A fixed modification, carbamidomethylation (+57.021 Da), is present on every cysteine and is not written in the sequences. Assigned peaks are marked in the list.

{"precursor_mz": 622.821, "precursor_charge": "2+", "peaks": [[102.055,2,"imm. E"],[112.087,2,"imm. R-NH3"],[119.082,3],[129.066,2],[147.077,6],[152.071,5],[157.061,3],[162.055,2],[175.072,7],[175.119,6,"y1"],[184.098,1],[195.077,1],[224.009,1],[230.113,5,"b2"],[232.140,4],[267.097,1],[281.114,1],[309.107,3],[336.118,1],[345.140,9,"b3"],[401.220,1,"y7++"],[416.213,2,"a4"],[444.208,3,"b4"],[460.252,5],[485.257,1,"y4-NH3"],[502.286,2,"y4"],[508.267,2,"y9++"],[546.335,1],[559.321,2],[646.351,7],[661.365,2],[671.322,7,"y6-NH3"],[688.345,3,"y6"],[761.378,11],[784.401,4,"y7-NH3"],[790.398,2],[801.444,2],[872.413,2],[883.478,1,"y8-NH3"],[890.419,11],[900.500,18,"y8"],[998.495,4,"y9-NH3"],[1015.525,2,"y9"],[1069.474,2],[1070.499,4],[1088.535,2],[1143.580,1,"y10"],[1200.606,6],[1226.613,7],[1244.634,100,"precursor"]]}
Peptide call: TQDVLGENGRR (99%)
Molecular formula: C49H85N19O19; Theoretical neutral mass: 1243.6269 Da; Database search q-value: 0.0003; Protein: Small ribosomal subunit protein uS3 (RPS3, P05750); Position in protein: 55-65; Species: Saccharomyces cerevisiae

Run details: The study's record names Chlamydomonas reinhardtii and Saccharomyces cerevisiae. The sample: material: cell lysate; medium: full medium with 2% glucose; extract: GFP-Trap co-immunoprecipitation, on-bead tryptic digest. The digestion used trypsin. MS instrument: Q Exactive HF. The peak lists were processed by MaxQuant, which moves fragments of known charge to their 1+ m/z.